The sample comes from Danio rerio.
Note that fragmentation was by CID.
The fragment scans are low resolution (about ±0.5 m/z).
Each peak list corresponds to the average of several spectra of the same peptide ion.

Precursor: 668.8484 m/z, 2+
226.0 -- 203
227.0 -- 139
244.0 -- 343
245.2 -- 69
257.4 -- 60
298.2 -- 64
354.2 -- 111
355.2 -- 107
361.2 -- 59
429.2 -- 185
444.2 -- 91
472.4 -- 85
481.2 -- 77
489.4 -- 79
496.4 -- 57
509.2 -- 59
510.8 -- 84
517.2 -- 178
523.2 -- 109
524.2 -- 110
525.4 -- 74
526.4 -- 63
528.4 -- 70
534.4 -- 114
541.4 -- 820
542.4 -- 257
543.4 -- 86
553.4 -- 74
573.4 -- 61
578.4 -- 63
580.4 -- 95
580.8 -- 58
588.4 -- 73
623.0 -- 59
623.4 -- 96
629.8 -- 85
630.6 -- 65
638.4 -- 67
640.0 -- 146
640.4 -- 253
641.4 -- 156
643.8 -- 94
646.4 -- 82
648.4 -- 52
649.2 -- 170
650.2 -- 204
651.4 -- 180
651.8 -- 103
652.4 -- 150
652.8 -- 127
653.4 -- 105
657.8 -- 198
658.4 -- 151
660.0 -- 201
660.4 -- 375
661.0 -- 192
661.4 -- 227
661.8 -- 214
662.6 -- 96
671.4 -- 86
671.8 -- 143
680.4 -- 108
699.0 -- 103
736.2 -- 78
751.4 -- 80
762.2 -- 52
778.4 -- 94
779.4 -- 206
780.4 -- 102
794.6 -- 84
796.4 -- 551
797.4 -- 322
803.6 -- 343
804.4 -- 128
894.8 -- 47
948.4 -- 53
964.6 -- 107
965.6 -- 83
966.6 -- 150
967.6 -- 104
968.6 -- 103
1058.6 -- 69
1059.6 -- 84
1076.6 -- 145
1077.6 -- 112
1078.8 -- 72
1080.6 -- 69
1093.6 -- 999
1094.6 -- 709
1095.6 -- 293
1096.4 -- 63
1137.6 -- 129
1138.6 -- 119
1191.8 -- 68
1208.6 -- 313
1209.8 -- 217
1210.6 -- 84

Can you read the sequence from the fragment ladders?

From precursor m/z 668.8484 and charge 2+, the neutral mass comes to 1335.682 Da.

From the C-terminus, the y series, with water plus one proton (19.018) as its origin:
y2 244.0: +225.0 = perhaps K/Q + P (order unknown)
y4 444.2: +200.2 = perhaps A + E, or C + P, or L/I + S, or T + V (order unknown)
y5 541.4: +97.2 = P
y6 640.4: +99.0 = V
y7 803.6: +163.2 = Y
y8 966.6: +163.0 = Y
y9 1080.6: +114.0 = N
y10 1137.6: +57.0 = G
y11 1208.6: +71.0 = A
Mass difference, last y ion to MH+: 128.1 = K/Q

The b ladder begins at 1.007 (a proton) and is read from the N-terminus:
b 534.4: +533.4 = a stretch of undetermined residues
b 796.4: +262.0 = perhaps D + F, or D + M(+15.99), or M + M, or V + Y (order unknown)
b 964.6: +168.2 = perhaps A + P (order unknown)
b 1093.6: +129.0 = E
Step from the final b ion to the whole peptide (MH+ - H2O): 225.1 = perhaps K/Q + P (order unknown)

From b 964.6, y 444.2 and the neutral mass: 71.1 = A

That gives (K/Q)AGNYYVPAE[gap 225.0]; these steps do not settle the rest.

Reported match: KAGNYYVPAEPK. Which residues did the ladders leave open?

Gap 225.0 -> PK (225.148)
The whole peptide comes to 1335.682 Da, against 1335.682 measured.

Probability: 0.99
Identified fragments:
244.0: y2
354.2: b4-NH3
444.2: y4
517.2: b5-NH3
534.4: b5
541.4: y5
542.4: y5 iso1
623.4: y6-NH3
640.4: y6
660.0: precursor-H2O++
680.4: b6-NH3
778.4: b7-H2O
779.4: b7-NH3
780.4: b7-NH3 iso1
796.4: b7
797.4: b7 iso1
803.6: y7
804.4: y7 iso1
964.6: b9
965.6: b9 iso1
966.6: y8
967.6: y8 iso1
1076.6: b10-NH3
1077.6: b10-NH3 iso1
1080.6: y9
1093.6: b10
1094.6: b10 iso1
1137.6: y10
1208.6: y11